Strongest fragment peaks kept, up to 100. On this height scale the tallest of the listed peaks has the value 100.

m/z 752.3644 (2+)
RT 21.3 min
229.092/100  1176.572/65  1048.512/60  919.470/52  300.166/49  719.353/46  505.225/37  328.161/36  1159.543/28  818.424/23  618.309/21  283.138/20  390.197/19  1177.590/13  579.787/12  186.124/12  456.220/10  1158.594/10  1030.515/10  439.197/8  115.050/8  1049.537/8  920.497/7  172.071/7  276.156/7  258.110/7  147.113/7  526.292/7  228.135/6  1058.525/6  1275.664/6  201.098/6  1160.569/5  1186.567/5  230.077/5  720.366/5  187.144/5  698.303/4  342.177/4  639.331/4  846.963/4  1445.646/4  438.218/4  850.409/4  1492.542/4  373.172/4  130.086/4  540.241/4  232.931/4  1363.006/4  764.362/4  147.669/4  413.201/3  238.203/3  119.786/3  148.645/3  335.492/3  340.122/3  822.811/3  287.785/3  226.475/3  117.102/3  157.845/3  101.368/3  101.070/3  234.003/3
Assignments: 147.113: y1 +K, 276.156: y2 +E, 390.197: y3 +N, 505.225: y4 +D, 618.309: y5 +I, 719.353: y6 +T, 818.424: y7 +V, 919.470: y8 +T, 1048.512: y9 +E, 1176.572: y10 +Q, 115.050: b2 +GG, 229.092: b3 +N, 328.161: b4 +V, 456.220: b5 +Q, 130.086: y1-NH3, 373.172: y3-NH3, 1159.543: y10-NH3, 579.787: y10-H2O++, 439.197: b5-NH3, 201.098: a3, 300.166: a4, 172.071: int(GN), 228.135: int(VQ), 230.077: int(DN), 258.110: int(QE), 342.177: int(NVQ), 101.070: imm Q
Proposed sequence: GGNVQETVTIDNEK
Assignment confidence: 99%
PTMs: none
Elemental formula: C61H102N18O26
Error: -4.7 ppm
Source protein: Gastrokine-2 (GKN2, Q86XP6)

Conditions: Sampled organism(s): Homo sapiens. For these spectra the fragmentation method was HCD.